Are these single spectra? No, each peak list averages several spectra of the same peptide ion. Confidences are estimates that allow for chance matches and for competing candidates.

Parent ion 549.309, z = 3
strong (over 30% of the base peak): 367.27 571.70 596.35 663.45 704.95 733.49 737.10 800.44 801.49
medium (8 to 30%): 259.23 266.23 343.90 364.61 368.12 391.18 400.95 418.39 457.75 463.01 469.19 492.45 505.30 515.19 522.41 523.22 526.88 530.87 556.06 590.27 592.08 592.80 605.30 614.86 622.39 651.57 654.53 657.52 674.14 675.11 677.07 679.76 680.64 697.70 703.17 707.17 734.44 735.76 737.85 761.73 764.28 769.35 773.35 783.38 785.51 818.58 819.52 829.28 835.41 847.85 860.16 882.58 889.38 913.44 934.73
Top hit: RAVGVLHLPLGDENR 99%
Matched intensity: 32%
Bond coverage: 5 of 14
Order not fixed by the main ion series: R1-L6, P9-L10, G11-D12, E13-R15
Fragment ions:
590.27 → y5
800.44 → y7 +PL
400.95 → y7^2
913.44 → y8 +L
596.35 → b6
733.49 → b7 +H
367.27 → b7^2
614.86 → b12^2
515.19 → y4-18
734.44 → b7 iso1
801.49 → y7 iso1

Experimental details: The origin of the sample is Escherichia coli. Fragmentation by HCD. Fragment masses are of low resolution, good to about 0.5 m/z.